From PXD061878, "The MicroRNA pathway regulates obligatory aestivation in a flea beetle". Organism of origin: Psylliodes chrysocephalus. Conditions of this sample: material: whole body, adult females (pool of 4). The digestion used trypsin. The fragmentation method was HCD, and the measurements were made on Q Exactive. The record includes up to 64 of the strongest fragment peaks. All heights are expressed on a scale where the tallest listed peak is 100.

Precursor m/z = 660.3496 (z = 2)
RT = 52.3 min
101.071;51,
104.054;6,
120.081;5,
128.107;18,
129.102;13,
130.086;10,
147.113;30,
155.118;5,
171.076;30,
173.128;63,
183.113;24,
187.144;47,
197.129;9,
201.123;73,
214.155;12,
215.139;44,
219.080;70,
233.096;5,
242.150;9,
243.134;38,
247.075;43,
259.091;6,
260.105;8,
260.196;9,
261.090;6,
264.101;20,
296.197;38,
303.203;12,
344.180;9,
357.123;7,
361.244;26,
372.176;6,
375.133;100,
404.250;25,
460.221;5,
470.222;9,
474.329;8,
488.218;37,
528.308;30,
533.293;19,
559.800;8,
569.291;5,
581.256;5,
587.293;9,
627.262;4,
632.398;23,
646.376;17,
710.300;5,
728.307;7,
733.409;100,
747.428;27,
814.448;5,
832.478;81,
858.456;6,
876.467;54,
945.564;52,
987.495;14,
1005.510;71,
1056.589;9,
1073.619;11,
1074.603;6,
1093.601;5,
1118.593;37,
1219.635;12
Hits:
1. DMQLVSIETGVK (0.99)
Modifications: none; Formula: C56H98N14O20S; Precursor mass error: +3.3 ppm; Share of listed intensity explained: 55%; Bond coverage: 9 of 11; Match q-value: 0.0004; Source protein: C-type lectin domain-containing protein (PSYICH_LOCUS13217, A0A9P0D2A9); Protein's organism: Psylliodes chrysocephalus; Stretches of unproven order: D1-M2, G10-V11
Peak annotations:
101.071,immonium Q
104.054,immonium M
129.102,y1-H2O
130.086,y1-NH3
147.113,y1
214.155,int(QL-CO)
215.139,int(IE-CO)
219.080,a2
242.150,int(QL)
243.134,int(IE)
247.075,b2
260.105,int(MQ)
303.203,y3
344.180,int(IET)
357.123,b3-H2O
375.133,b3
404.250,y4
460.221,a4
488.218,b4
528.308,y10-H2O++
533.293,y5
646.376,y6
733.409,y7
832.478,y8
945.564,y9
1056.589,y10-NH3
1073.619,y10
Apparently also in the isolation window: VTIEEDGTITIK, charge 2, m/z 659.86; its peaks: b2 201.123, y2 260.196, y3 361.244, y4 474.329, y6 632.398, y7 747.428, y8 876.467, y9 1005.510, y10 1118.593, y11 1219.635